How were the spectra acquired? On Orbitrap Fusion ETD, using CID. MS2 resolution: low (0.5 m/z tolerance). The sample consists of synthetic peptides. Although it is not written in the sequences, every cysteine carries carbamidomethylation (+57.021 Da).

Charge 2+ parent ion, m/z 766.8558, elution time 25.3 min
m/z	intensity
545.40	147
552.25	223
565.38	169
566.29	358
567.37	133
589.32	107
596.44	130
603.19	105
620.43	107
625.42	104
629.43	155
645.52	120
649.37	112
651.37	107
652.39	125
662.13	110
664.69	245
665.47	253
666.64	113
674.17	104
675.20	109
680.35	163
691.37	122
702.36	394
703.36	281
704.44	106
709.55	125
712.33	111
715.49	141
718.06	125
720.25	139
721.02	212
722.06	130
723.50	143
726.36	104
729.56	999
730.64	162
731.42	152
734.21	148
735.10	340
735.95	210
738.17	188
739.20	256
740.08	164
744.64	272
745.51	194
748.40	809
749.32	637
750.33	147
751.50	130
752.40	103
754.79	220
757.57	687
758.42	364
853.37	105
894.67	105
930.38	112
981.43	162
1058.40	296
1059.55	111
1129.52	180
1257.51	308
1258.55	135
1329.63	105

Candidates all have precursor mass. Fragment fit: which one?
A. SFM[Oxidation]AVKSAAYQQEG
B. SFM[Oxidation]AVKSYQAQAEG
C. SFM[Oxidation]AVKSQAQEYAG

Result: B, SFM[Oxidation]AVKSYQAQAEG. Matched b and y ions by option: 8 for A, 15 for B and 8 for C.

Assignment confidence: 99%
Peak assignments:
729.56	b13^2
757.57	parent-18^2
1257.51	b11
1058.40	b9
552.25	b5
1129.52	b10
680.35	b6
981.43	y9
723.50	y13^2
1258.55	b11+i
652.39	a6
930.38	b8
1059.55	b9+i
853.37	y8
603.19	y6